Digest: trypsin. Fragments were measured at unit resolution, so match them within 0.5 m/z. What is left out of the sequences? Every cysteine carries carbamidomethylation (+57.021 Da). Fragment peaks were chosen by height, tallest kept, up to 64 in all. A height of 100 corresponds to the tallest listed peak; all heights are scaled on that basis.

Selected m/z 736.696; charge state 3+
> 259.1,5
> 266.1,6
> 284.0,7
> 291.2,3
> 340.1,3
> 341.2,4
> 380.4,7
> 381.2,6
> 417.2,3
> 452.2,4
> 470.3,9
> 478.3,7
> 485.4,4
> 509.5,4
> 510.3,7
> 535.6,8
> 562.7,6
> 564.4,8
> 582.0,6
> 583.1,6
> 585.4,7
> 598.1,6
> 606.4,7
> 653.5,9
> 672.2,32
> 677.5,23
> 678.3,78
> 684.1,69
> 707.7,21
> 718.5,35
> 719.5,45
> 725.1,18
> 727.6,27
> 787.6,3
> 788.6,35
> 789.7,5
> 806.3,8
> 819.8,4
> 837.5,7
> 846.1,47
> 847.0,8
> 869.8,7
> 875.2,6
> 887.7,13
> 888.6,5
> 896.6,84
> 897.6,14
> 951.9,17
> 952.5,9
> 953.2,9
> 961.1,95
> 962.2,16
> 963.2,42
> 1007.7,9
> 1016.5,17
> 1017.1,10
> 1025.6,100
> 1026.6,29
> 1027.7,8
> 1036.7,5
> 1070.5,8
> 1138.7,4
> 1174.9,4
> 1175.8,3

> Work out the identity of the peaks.
y4 (470.3), y5 (606.4), y6 (677.5), y7 (806.3), y8²⁺ (485.4), y9 (1070.5), y10²⁺ (585.4), y11²⁺ (653.5), y14²⁺ (788.6), y15²⁺ (846.1), y15³⁺ (564.4), y16²⁺ (896.6), y17²⁺ (961.1), y18²⁺ (1025.6), y18³⁺ (684.1), y19³⁺ (707.7), b4 (417.2), b11 (1138.7), b18²⁺ (963.2), y16-H2O²⁺ (887.7), y18-H2O²⁺ (1016.5)

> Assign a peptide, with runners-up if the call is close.
SAEETDNGVK(+8)VTYEAK(+8)GEEK(+8) (confidence 0.99)

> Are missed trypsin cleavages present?
No missed cleavages.

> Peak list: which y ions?
y4, y5, y6, y7, y8, y9, y10, y11, y14, y15, y16, y17, y18 and y19.

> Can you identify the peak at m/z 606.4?
At m/z 606.4 the ion is y5, which denotes the last 5 residues (KGEEK), charge 1+.

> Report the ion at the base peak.
m/z 1025.6 = y18²⁺; the last 18 residues (EETDNGVKVTYEAKGEEK), charge 2+.